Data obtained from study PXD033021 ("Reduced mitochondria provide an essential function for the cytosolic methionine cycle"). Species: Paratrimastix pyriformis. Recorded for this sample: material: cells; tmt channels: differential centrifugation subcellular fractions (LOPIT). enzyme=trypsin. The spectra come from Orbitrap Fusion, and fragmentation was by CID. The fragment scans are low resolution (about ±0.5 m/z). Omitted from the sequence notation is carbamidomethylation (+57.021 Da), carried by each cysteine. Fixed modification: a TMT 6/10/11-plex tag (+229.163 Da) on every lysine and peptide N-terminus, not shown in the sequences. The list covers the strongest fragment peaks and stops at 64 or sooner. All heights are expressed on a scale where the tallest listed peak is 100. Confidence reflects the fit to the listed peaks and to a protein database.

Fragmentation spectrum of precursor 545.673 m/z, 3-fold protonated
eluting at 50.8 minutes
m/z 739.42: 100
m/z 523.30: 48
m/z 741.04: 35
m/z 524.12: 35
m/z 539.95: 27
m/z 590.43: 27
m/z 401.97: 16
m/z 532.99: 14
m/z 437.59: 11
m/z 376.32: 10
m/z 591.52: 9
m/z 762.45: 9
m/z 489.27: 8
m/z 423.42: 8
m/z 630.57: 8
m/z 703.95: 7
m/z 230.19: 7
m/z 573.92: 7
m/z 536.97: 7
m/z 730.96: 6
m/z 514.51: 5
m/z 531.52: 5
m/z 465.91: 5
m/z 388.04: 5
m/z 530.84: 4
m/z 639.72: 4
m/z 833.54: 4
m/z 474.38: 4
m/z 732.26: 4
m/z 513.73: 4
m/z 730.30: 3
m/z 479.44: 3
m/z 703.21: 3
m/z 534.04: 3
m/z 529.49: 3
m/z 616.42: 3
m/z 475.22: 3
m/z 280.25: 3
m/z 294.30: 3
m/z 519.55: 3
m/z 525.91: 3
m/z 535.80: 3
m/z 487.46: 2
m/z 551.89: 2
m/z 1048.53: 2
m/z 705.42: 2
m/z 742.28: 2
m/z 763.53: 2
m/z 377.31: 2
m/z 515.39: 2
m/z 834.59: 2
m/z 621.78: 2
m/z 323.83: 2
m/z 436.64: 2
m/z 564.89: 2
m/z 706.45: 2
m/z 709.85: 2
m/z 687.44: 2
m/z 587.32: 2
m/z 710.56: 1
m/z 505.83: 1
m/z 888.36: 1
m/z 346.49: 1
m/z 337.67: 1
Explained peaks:
y1 +K: 376.32
y2 +L: 489.27
y3 +T: 590.43
y4 +D: 705.42
y5 +G: 762.45
y6 +A: 833.54
y8 +SQ: 1048.53
b1++ +K: 294.30
b3++ +SQ: 401.97
b4++ +A: 437.59
b5++ +G: 465.91
b6++ +D: 523.30
b7++ +T: 573.92
b8++ +L: 630.57
parent-H2O+++: 539.95
y1 isotope: 377.31
y3 isotope: 591.52
y5 isotope: 763.53
y6 isotope: 834.59
Call: KSQAGDTLK
Certainty: secure, 99%
Competing matches: none found
Modifications: only the fixed ones; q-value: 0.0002